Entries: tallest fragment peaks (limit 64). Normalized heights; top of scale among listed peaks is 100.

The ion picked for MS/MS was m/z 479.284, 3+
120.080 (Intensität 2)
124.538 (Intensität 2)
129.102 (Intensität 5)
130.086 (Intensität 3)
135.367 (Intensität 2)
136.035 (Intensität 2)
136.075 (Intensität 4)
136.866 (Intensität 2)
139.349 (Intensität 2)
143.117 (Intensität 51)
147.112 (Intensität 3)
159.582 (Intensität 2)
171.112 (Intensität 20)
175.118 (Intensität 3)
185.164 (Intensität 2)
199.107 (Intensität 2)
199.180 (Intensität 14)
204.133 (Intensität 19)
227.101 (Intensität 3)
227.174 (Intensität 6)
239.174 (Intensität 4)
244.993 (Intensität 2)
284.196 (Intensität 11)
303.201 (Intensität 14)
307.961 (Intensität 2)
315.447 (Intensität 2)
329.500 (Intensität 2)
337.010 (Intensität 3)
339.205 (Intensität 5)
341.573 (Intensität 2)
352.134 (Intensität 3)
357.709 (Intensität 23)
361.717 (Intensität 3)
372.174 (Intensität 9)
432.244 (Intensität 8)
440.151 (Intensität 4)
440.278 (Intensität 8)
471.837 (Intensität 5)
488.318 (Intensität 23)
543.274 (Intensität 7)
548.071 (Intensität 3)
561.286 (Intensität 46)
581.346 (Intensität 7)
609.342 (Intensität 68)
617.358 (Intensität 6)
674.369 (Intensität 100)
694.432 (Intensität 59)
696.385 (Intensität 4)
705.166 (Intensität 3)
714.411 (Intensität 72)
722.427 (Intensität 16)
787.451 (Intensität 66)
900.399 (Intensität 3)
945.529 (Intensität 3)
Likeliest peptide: ALRPNGLPESLIR (high, 90%)
Mods: none
Matched intensity: 38%
Bonds covered: 5 of 12
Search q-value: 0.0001
Measured neutral mass: 1434.830 Da
What each peak is: 175.118 -> y1; 357.709 -> y6(2+); 361.717 -> b7(2+); 488.318 -> y4; 581.346 -> a6; 609.342 -> b6; 617.358 -> y5; 694.432 -> a7; 714.411 -> y6; 722.427 -> b7

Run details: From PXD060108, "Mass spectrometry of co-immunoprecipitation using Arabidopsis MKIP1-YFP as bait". The sample was sourced from Arabidopsis thaliana. Sample details: strain: Col-0; extract: anti-YFP co-immunoprecipitate. Cleaved with trypsin. Which instrument? Q Exactive. Fragment m/z values are singly charged equivalents where a charge could be assigned, and as recorded otherwise.